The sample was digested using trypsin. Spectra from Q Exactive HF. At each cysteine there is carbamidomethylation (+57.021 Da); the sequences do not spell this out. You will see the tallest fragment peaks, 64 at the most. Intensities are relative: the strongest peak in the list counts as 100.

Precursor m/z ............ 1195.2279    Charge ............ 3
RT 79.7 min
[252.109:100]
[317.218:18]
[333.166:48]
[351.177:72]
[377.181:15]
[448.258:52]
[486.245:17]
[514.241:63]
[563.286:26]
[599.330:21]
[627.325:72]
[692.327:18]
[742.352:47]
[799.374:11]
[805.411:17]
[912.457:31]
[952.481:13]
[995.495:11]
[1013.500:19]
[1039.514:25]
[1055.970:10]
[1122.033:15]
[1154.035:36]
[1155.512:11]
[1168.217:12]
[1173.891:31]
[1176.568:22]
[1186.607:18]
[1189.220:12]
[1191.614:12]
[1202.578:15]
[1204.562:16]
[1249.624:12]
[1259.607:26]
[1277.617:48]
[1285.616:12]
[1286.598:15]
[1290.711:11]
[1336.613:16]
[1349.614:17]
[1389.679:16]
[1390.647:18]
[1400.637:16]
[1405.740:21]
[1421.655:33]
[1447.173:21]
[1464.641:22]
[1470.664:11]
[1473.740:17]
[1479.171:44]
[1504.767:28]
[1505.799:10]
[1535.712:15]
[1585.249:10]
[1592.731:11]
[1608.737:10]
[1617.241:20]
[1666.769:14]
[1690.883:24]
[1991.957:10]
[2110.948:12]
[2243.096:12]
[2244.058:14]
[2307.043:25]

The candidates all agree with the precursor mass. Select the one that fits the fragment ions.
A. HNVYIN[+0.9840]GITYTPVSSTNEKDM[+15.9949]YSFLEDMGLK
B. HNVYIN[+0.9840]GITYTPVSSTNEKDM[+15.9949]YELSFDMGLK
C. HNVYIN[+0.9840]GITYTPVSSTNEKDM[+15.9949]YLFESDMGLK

A

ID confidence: 0.99
Labelled peaks:
m/z 252.109: b2
m/z 317.218: y3
m/z 333.166: b3-H2O
m/z 351.177: b3
m/z 377.181: internal NVY
m/z 448.258: y4
m/z 486.245: a4
m/z 514.241: b4
m/z 563.286: y5
m/z 599.330: a5
m/z 627.325: b5
m/z 692.327: y6
m/z 742.352: b6
m/z 799.374: b7
m/z 805.411: y7
m/z 912.457: b8
m/z 952.481: y8
m/z 995.495: b9-H2O
m/z 1013.500: b9
m/z 1039.514: y9
m/z 1055.970: y18 2+
m/z 1122.033: y20-CH4SO 2+
m/z 1154.035: y20 2+
m/z 1173.891: p-CH4SO 3+
m/z 1176.568: b10
m/z 1189.220: p-H2O 3+
m/z 1202.578: y10
m/z 1204.562: y21 2+
m/z 1249.624: a11
m/z 1259.607: b11-H2O
m/z 1277.617: b11
m/z 1285.616: y11-CH4SO
m/z 1336.613: y23 2+
m/z 1349.614: y11
m/z 1400.637: y12-CH4SO
m/z 1421.655: y25 2+
m/z 1447.173: y26-CH4SO 2+
m/z 1464.641: y12
m/z 1470.664: y26-NH3 2+
m/z 1473.740: b13
m/z 1479.171: y26 2+
m/z 1535.712: y27 2+
m/z 1585.249: y28-CH4SO 2+
m/z 1592.731: y13
m/z 1608.737: y28-NH3 2+
m/z 1617.241: y28 2+
m/z 1666.769: y29 2+
m/z 2110.948: y18
m/z 2307.043: y20